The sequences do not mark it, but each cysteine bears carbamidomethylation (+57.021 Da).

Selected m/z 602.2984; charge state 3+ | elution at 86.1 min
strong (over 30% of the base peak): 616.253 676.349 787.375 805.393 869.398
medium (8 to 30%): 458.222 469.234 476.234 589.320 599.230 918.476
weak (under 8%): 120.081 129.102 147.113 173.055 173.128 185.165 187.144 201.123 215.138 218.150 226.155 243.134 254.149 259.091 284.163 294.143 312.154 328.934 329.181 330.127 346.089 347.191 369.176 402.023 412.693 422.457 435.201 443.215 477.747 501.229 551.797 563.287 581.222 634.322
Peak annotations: 129.102 (y1-H2O) | 147.113 (y1) | 187.144 (TI-CO internal) | 201.123 (y2-NH3) | 215.138 (TI internal) | 218.150 (y2) | 243.134 (IE internal) | 254.149 (b2-NH3) | 259.091 (EE internal) | 329.181 (y3-H2O) | 330.127 (VDD internal) | 346.089 (DDD internal) | 347.191 (y3) | 369.176 (b3-NH3) | 435.201 (b8-H2O 2+) | 443.215 (LEEA internal) | 458.222 (y4-H2O) | 476.234 (y4) | 501.229 (b4) | 589.320 (y5) | 599.230 (b5-NH3) | 616.253 (b5) | 676.349 (y6) | 787.375 (y7-H2O) | 805.393 (y7) | 869.398 (b8-H2O) | 918.476 (y8)
ID: (+43.01)-KVDDDLGTIESLEEAK - good, 90%
Molecular formula: C75H125N19O32
Mass error: -0.2 ppm
Intensity explained: 87%
Bonds covered: 10 of 15
Source protein: Myosin-10 (MYH10, P35580)
Residues: 1379-1394
Species: Homo sapiens
Observed mass: 1803.873 Da

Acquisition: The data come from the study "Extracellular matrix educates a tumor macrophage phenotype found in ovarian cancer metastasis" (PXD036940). Sampled organism(s): Homo sapiens. Sample details: clinical group: ovarian cancer metastasis; extract: ECM enrichment, urea solubilization, trypsin digest. The proteins underwent trypsin digestion. Data were collected on Q Exactive.